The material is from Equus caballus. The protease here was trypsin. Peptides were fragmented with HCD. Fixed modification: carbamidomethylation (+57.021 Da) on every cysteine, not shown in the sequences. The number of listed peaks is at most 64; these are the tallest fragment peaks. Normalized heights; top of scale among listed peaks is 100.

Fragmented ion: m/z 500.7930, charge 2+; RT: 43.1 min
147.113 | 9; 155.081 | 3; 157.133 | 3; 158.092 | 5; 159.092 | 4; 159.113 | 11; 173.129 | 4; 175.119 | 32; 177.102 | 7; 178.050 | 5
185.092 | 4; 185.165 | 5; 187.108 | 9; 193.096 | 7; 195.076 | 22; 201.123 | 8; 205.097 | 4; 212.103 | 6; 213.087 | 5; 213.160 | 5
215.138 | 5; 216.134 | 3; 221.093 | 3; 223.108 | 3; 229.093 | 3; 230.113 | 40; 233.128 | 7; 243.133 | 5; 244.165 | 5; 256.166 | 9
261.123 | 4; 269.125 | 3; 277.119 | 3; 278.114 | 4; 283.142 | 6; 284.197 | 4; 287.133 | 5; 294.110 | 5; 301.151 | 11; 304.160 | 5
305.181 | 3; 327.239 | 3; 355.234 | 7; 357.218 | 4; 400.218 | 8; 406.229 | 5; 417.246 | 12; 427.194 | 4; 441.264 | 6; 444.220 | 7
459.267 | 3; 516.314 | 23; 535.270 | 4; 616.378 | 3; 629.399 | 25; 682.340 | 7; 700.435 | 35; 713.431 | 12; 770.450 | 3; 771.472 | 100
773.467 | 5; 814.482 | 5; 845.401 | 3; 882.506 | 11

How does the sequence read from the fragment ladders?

The precursor ion at m/z 500.7930 carries charge 2+, so its neutral mass is 999.571 Da.

y fragments, read from the C-terminus, starting with one water and one proton (19.018):
y1 175.119: +156.101 = R
y2 304.160: +129.041 = E
y3 417.246: +113.086 = L/I
y4 516.314: +99.068 = V
y5 629.399: +113.085 = L/I
y6 700.435: +71.036 = A
y7 771.472: +71.037 = A
From the last y ion to the intact peptide (MH+): 229.11 = maybe Q + T; order not shown

b series, read from the N-terminus, starting from a proton (1.007):
b2 230.113: +229.106 = maybe Q + T; order not shown
b3 301.151: +71.038 = A

These steps get as far as <229.106>AALVLER, leaving the gaps open. L is written for L/I.

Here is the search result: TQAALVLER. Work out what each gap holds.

TQ weighs 229.106, for the gap of 229.106.
Total: 999.571 Da calculated, 999.571 Da from the precursor.

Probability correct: 0.99
Assigned peaks: 158.092 is y1-NH3, 175.119 is y1, 185.165 is internal-LV-CO, 212.103 is b2-H2O, 213.087 is b2-NH3, 213.160 is internal-LV, 215.138 is internal-LE-CO, 230.113 is b2, 243.133 is internal-LE, 256.166 is internal-AAL, 283.142 is b3-H2O, 284.197 is internal-ALV, 287.133 is y2-NH3, 301.151 is b3, 304.160 is y2, 355.234 is internal-AALV, 400.218 is y3-NH3, 417.246 is y3, 441.264 is y8-H2O 2+, 516.314 is y4, 629.399 is y5, 700.435 is y6, 771.472 is y7, 882.506 is y8-NH3